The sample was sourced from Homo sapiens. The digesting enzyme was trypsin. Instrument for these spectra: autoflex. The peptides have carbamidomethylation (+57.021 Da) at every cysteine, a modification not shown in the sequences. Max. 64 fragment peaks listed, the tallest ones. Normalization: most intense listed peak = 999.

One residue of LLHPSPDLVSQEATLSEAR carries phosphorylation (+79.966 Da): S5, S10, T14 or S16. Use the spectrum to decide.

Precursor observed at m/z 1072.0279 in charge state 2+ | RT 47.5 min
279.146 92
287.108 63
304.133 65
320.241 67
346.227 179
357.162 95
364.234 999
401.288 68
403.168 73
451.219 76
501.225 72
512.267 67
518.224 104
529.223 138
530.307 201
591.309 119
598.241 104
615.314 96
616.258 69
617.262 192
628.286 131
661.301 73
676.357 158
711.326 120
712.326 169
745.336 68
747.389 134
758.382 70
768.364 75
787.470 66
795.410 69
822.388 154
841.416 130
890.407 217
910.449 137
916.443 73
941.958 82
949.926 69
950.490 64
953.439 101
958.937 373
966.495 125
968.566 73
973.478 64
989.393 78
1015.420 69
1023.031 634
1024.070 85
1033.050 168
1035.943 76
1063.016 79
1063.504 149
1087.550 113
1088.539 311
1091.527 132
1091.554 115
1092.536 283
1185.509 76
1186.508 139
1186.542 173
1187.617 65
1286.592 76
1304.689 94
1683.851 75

Site assignment: S5 (LLHPS[Phospho]PDLVSQEATLSEAR). Localization to S5 is in line with b5 at 628.286, b8 at 953.439 and y10 at 1091.527; localization to S10 is not. Checked against y6 at 676.357, y7 at 747.389 and y10 at 1091.527: S5 fits, no fit for T14. Ion(s) y6 at 676.357, y7 at 747.389 and y10 at 1091.527: match for S5, no match for S16.

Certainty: very strong
Matched peaks:
676.357 y6
747.389 y7
1091.527 y10
758.382 y14^2
890.407 y16^2
958.937 y17^2
364.234 b3
628.286 b5
953.439 b8
841.416 b15^2
949.926 y17-18^2
966.495 y18-98^2
346.227 b3-18
530.307 b5-98
1023.031 parent-98^2
1063.016 parent-18^2
1063.504 parent-17^2
512.267 int PDLVS